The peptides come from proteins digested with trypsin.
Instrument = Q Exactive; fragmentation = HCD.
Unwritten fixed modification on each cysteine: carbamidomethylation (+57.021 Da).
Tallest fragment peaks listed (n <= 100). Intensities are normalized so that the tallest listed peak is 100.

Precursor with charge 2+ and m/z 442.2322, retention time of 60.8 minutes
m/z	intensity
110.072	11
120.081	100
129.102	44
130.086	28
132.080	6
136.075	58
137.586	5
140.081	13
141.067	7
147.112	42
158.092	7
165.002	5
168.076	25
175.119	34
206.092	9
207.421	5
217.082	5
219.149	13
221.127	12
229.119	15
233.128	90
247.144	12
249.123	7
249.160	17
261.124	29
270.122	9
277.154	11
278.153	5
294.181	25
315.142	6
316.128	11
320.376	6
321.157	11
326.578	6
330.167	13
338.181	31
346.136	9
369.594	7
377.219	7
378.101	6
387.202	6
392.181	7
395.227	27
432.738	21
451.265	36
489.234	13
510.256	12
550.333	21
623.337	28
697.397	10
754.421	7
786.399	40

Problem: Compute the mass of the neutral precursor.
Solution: In daltons, 882.450, from (m/z − 1.00728) × 2.

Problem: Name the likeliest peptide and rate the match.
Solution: PYLDTFK
Confidence in the match: 0.99

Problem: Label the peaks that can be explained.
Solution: 120.081 is immonium F; 129.102 is y(1)-H2O; 130.086 is y(1)-NH3; 136.075 is immonium Y; 147.112 is y(1); 217.082 is DT internal; 221.127 is TF-CO internal; 229.119 is LD internal; 233.128 is a(2); 249.123 is TF internal; 261.124 is b(2); 277.154 is y(2)-NH3; 294.181 is y(2); 330.167 is LDT internal; 377.219 is y(3)-H2O; 392.181 is YLD internal; 395.227 is y(3); 489.234 is b(4); 510.256 is y(4); 623.337 is y(5); 786.399 is y(6)